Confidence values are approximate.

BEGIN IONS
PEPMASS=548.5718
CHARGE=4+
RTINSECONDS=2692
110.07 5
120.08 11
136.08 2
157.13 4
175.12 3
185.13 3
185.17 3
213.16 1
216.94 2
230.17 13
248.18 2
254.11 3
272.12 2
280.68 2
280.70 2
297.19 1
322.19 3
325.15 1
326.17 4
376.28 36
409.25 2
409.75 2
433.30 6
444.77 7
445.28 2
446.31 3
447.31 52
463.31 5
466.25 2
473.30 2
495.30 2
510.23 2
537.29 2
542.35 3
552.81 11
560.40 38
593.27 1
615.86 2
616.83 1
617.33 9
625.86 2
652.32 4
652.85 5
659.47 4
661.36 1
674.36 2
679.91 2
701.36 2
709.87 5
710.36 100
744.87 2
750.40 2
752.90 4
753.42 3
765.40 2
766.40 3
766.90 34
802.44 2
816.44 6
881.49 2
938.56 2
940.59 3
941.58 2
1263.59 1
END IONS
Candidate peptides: {"[TMT6plex]-WK[TMT6plex]DTDEADLVLAK[TMT6plex]": 0.99}
Modifications: a TMT 6/10/11-plex tag on the N-terminus, a TMT 6/10/11-plex tag on K2 and a TMT 6/10/11-plex tag on K13
Monoisotopic mass: 2190.2505 Da
Precursor mass error: +3.5 ppm
Cleavages seen: 10 of 12
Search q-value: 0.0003
Source protein: Cbx5 protein (Cbx5, B2RYU7)
Residues whose order the peaks leave open: W1-D3
Interpreted peaks: 376.28 y1; 447.31 y2; 560.40 y3; 280.70 y3++; 659.47 y4; 444.77 b3++; 495.30 b4++; 552.81 b5++; 617.33 b6++; 652.85 b7++; 710.36 b8++; 766.90 b9++; 816.44 b10++; 701.36 b8-H2O++; 157.13 internal LA-CO; 185.13 internal LA; 185.17 internal LV-CO; 213.16 internal LV; 473.30 internal K[TMT6plex]D; 230.17 tag ion

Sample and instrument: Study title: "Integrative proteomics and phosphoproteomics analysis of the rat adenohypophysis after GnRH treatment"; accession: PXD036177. The sample was prepared from Rattus norvegicus. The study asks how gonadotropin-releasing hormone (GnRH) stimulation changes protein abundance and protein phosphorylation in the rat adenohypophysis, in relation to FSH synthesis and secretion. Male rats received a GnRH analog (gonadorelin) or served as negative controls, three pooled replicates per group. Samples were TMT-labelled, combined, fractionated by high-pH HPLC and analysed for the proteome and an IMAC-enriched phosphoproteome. Experimental condition: material: adenohypophysis; multiplexed conditions: negative control and GnRH (gonadorelin) treated. The proteins underwent trypsin digestion. Fragmentation by HCD; spectra measured on Q Exactive HF.